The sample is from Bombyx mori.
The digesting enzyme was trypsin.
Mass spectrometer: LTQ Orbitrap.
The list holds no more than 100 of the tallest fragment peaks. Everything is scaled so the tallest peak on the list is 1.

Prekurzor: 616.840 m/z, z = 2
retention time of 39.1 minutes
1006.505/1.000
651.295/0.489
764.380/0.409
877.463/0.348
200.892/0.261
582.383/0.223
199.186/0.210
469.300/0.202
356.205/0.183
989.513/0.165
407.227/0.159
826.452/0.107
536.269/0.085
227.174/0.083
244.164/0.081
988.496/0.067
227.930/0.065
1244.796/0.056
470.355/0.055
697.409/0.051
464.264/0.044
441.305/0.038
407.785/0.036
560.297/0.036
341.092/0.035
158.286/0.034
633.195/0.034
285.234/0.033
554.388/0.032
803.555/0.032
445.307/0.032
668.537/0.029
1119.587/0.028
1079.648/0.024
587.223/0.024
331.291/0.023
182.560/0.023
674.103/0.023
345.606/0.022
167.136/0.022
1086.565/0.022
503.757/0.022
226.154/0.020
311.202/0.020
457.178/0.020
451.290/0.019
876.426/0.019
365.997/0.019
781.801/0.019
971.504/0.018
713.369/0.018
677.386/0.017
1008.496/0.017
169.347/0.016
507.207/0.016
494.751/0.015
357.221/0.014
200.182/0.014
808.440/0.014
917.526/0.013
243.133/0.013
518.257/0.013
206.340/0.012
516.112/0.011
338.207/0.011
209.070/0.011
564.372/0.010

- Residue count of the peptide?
  Length: 10 residues.

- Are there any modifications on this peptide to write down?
  Yes, it bears deamidation on Q3.

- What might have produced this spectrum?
  IIQ(+0.98)LLDEYPK, probability 99%

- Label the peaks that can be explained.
  y2 at 244.164, y3 at 407.227, y4 at 536.269, y5 at 651.295, y6 at 764.380, y7 at 877.463, y8 at 1006.505, y8++ at 503.757, y9 at 1119.587, y9++ at 560.297, b2 at 227.174, b4 at 469.300, b5 at 582.383, b6 at 697.409, b7 at 826.452, b8 at 989.513, b9 at 1086.565, y2-H2O at 226.154, y4-H2O at 518.257, y8-H2O at 988.496, y8-H2O++ at 494.751, b3-H2O at 338.207, b4-H2O at 451.290, b5-H2O at 564.372, b7-H2O at 808.440, b8-H2O at 971.504, a4 at 441.305, a5 at 554.388, int IQ(+0.98) at 243.133

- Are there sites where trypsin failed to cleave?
  Missed cleavages: none.

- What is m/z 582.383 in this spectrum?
  Peak at m/z 582.383, assigned b5: the first 5 residues (IIQLL), charge 1+.

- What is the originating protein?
  60S acidic ribosomal protein P0 (RpP0, Q5UAU1), residues 17 to 26 (not unique: other genes encoding it, 1).

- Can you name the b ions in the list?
  b2, b4, b5, b6, b7, b8 and b9.